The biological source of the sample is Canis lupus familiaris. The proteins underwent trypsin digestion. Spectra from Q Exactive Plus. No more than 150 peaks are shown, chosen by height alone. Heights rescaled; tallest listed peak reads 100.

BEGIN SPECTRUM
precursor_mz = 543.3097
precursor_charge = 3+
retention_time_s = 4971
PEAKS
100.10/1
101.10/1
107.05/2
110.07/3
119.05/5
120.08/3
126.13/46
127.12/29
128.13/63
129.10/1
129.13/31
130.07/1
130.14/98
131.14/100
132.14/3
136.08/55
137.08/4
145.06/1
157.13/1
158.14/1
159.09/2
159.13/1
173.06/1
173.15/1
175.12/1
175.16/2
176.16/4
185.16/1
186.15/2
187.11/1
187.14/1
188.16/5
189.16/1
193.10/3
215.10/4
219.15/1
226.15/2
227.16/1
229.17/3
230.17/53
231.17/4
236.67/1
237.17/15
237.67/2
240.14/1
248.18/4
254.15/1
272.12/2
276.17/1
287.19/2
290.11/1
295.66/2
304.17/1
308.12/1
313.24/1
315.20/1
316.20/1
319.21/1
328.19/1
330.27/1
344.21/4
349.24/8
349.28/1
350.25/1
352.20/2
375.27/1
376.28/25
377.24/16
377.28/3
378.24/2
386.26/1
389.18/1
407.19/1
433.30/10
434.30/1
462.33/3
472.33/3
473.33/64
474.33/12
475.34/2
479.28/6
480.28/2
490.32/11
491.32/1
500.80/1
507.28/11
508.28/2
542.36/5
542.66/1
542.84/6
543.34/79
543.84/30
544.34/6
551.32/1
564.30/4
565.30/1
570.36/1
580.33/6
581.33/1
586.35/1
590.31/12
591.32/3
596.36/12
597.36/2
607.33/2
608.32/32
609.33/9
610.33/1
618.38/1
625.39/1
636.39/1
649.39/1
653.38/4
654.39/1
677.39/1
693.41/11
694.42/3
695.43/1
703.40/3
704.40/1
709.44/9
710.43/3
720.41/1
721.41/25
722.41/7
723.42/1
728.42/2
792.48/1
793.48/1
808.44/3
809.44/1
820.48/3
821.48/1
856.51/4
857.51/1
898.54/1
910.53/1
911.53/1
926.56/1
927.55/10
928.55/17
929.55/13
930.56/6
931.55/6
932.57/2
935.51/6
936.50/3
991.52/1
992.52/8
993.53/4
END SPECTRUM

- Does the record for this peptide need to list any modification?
  Yes, it has a TMT 6/10/11-plex tag on the N-terminus and a TMT 6/10/11-plex tag on K11.

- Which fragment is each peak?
  126.13 (tag reporter); 127.12 (tag reporter); 128.13 (tag reporter); 129.13 (tag reporter); 130.14 (tag reporter); 131.14 (tag reporter); 132.14 (tag reporter+i); 136.08 (Imm-Y); 137.08 (Imm-Y+i); 145.06 (internal DG-CO); 173.06 (internal DG); 187.11 (internal VD-CO); 215.10 (internal VD); 230.17 (intact tag); 231.17 (intact tag+i); 237.17 (y2²⁺); 237.67 (y2²⁺+i); 272.12 (internal VDG); 287.19 (b1); 328.19 (internal LVD); 344.21 (b2); 376.28 (y1); 377.28 (y1+i); 473.33 (y2); 474.33 (y2+i); 475.34 (y2+2i); 479.28 (a3); 480.28 (a3+i); 507.28 (b3); 508.28 (b3+i); 580.33 (a4); 581.33 (a4+i); 590.31 (b4-H2O); 591.32 (b4-H2O+i); 608.32 (b4); 609.33 (b4+i); 610.33 (b4+2i); 618.38 (y3-H2O); 636.39 (y3); 693.41 (y4); 694.42 (y4+i); 695.43 (y4+2i); 703.40 (b5-H2O); 704.40 (b5-H2O+i); 721.41 (b5); 722.41 (b5+i); 723.42 (b5+2i); 792.48 (a6); 793.48 (a6+i); 808.44 (y5); 809.44 (y5+i); 820.48 (b6); 821.48 (b6+i); 935.51 (b7); 936.50 (b7+i); 992.52 (b8); 993.53 (b8+i)

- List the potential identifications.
  - (tmt)-GGYTLVDGYPK(tmt), 0.99

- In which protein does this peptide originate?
  Hemopexin (HPX, A0A8C0T7L3), residues 329 to 339; the same sequence is also encoded elsewhere (other genes: 1).

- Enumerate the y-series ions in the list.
  y1, y2, y3, y4 and y5.

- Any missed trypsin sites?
  No site was missed.